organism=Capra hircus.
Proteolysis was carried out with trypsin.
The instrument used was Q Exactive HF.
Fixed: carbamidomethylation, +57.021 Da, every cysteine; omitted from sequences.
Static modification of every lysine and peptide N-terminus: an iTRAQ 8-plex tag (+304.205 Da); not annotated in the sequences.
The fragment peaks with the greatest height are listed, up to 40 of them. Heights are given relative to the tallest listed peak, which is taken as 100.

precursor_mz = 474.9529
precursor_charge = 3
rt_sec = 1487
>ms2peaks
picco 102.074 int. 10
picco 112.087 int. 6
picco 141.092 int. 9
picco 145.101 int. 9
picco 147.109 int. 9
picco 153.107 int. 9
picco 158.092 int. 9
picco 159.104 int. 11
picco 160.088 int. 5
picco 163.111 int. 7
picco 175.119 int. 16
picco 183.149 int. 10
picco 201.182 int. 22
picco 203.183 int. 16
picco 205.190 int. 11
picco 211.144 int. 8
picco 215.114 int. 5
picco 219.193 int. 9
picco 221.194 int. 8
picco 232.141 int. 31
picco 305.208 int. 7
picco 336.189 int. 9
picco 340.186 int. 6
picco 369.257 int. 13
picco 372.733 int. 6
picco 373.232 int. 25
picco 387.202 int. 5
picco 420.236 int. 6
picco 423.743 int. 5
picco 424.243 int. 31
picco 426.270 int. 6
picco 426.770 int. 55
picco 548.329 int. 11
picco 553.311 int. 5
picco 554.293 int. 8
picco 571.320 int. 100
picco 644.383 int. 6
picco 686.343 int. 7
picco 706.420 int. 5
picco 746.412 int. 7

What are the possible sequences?
* KDPLEGR (probable, 90%)

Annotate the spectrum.
| m/z | ion |
|---|---|
| 112.087 | imm(R-NH3) |
| 158.092 | y1-NH3 |
| 175.119 | y1 |
| 183.149 | int(PL-CO) |
| 211.144 | int(PL) |
| 215.114 | y2-NH3 |
| 232.141 | y2 |
| 340.186 | int(PLE) |
| 369.257 | b1^2+ |
| 426.770 | b2^2+ |
| 553.311 | y5-H2O |
| 554.293 | y5-NH3 |
| 571.320 | y5 |
| 686.343 | y6 |